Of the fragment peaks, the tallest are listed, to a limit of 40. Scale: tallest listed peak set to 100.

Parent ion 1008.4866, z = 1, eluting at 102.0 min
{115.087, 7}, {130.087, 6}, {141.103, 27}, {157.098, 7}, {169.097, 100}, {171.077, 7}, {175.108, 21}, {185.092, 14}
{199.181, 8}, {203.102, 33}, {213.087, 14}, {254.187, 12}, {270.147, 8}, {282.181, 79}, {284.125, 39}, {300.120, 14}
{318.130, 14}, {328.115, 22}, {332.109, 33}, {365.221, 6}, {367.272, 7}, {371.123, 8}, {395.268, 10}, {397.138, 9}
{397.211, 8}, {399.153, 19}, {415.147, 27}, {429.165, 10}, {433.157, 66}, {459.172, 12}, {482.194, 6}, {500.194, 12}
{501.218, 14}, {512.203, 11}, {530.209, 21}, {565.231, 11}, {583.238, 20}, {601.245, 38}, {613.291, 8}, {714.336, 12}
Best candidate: TTDDPALLY
Estimated probability: 99%
Precursor error: -1.8 ppm
Backbone bonds with an ion: 6 of 8
Protein: Membrane progestin receptor alpha (PAQR7, Q86WK9)
Position in protein: 232-240
Taxon: Homo sapiens
Precursor neutral mass: 1007.479 Da
Residues the ladder does not order: L8-Y9
Fragment annotation: [(282.181, "internal PAL"), (433.157, "b4"), (284.125, "internal DPA"), (601.245, "b6"), (203.102, "b2"), (332.109, "internal TDD"), (415.147, "b4-H2O"), (328.115, "internal DDP"), (530.209, "b5"), (175.108, "a2"), (583.238, "b6-H2O"), (399.153, "internal DDPA"), (318.130, "b3"), (714.336, "b7"), (512.203, "b5-H2O"), (395.268, "internal PALL"), (429.165, "internal TDDP"), (397.211, "internal DPAL")]

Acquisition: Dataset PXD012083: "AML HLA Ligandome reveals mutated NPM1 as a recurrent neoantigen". The sample is from Homo sapiens. Conditions of this sample: material: peripheral blood mononuclear cells; clinical group: acute myeloid leukemia; extract: HLA-bound peptides (immunoprecipitation). A protease was not used on the sample before the peptides were measured. The data were collected using HCD fragmentation.